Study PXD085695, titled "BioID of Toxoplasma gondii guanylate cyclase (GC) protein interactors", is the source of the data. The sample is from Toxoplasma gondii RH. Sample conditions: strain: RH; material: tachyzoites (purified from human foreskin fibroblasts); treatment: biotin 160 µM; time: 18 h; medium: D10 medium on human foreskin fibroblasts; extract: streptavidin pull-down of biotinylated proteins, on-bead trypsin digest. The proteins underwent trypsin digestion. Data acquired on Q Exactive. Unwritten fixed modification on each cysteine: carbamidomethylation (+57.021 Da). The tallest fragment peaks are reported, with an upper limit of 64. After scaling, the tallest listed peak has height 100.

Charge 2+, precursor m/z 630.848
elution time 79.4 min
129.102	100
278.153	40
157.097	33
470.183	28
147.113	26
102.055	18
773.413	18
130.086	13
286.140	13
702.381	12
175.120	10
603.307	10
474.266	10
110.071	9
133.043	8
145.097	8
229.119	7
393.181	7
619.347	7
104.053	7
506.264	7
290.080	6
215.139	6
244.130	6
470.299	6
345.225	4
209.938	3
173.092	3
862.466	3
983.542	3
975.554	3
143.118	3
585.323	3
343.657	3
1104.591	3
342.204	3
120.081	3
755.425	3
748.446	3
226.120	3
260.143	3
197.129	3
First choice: GVELDKLLDMK
Estimated confidence: 99%
Mods: none | Molecular formula: C55H97N13O18S | Monoisotopic mass: 1259.6795 Da | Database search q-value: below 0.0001 | Protein's organism: Toxoplasma gondii | Neutral mass: 1259.681 Da
Assigned peaks: 102.06: Imm-E, 104.05: Imm-M, 129.10: a2, 130.09: y1-NH3, 147.11: y1, 157.10: b2, 229.12: int VE, 244.13: int DK, 260.14: y2-H2O, 278.15: y2, 286.14: b3, 342.20: int VEL, 393.18: y3, 470.30: int LDKL, 506.26: y4, 619.35: y5, 755.43: b7, 862.47: y7, 975.55: y8, 983.54: b9, 1104.59: y9
Another precursor seems to contribute: HSMNPFCEIAVEEAVR, 3+, precursor 630.30. Ions: 175.12: y1, 345.23: y3, 470.18: b4, 474.27: y4, 603.31: y5, 702.38: y6, 773.41: y7